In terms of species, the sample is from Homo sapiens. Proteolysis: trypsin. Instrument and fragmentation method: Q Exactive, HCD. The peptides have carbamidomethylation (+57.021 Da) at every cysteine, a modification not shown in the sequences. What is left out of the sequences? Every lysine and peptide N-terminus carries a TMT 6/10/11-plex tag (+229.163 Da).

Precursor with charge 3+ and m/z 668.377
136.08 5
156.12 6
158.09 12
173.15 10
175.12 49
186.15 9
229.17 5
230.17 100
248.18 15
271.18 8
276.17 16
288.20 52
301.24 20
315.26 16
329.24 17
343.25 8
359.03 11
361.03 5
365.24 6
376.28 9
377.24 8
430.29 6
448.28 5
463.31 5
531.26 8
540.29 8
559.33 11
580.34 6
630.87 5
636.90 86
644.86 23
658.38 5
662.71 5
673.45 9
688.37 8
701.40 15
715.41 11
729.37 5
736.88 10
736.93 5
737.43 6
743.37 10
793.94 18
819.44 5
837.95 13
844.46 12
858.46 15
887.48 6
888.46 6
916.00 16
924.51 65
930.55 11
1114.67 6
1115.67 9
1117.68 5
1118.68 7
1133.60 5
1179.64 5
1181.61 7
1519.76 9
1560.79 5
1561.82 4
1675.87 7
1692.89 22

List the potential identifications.
VTEENKELANELR - 99%

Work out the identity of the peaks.
175.12 y1
288.20 y2
715.41 y6
658.38 y9^2
837.95 y12^2
329.24 b1
430.29 b2
559.33 b3
688.37 b4
580.34 b6^2
644.86 b7^2
701.40 b8^2
793.94 b10^2
858.46 b11^2
158.09 y1-NH3
271.18 y2-NH3
301.24 a1
230.17 whole tag

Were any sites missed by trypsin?
1, on the C-terminal side of K6.

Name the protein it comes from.
Thrombospondin-1 (THBS1, P07996), residues 301 to 313.